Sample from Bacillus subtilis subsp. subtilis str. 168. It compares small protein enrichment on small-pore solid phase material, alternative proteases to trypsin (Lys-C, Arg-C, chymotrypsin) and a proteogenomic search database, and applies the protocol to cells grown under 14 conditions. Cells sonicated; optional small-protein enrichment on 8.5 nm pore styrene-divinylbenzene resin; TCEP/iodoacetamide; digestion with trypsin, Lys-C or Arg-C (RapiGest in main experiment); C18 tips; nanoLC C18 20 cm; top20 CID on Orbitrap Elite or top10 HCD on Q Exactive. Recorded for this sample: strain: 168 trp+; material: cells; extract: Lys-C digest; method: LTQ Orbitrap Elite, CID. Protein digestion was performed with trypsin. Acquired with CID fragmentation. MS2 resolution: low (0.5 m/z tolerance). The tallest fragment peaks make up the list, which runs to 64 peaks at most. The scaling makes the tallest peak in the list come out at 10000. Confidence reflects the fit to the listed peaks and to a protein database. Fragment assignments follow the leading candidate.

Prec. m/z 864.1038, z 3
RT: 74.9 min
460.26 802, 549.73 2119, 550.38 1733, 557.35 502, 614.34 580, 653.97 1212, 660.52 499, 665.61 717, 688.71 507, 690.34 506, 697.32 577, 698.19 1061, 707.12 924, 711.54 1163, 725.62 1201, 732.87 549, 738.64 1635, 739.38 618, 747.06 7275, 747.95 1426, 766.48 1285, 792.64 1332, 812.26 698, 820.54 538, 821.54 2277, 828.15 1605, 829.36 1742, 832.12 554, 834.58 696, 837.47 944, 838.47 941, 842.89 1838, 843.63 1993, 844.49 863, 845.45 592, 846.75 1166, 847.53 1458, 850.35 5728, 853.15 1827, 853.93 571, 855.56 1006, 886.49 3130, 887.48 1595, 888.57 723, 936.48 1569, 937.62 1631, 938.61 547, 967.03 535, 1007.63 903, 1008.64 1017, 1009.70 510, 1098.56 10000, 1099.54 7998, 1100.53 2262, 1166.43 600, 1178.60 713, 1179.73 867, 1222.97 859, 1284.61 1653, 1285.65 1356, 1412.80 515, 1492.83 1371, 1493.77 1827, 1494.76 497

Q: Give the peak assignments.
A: 660.52 [y6] | 886.49 [y8 +PE] | 1098.56 [y10 +PD] | 549.73 [y10++] | 614.34 [y11++ +E] | 1284.61 [y12 +G] | 1412.80 [y13 +Q] | 707.12 [y13++] | 792.64 [y14++ +K(carb)] | 828.15 [y15++ +A] | 766.48 [b6] | 936.48 [b8 +VA] | 1007.63 [b9 +A] | 1178.60 [b10 +K(carb)] | 653.97 [b11++ +Q] | 1492.83 [b13 +GE] | 747.06 [b13++] | 853.15 [b15++ +PD] | 711.54 [b19+++] | 1222.97 [b22++ +QAL] | 847.53 [b7-H2O] | 837.47 [a7] | 887.48 [y8 M+1] | 1099.54 [y10 M+1] | 1285.65 [y12 M+1]

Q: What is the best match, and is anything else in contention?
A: FGREIYVAAK(carb)QGEPDPESNQALK (90%)

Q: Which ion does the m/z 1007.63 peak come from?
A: Peak m/z 1007.63 -> b9: the first 9 residues (FGREIYVAA), charge 1+.

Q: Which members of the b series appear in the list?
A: b6, b8, b9, b10, b11, b13, b15, b19 and b22.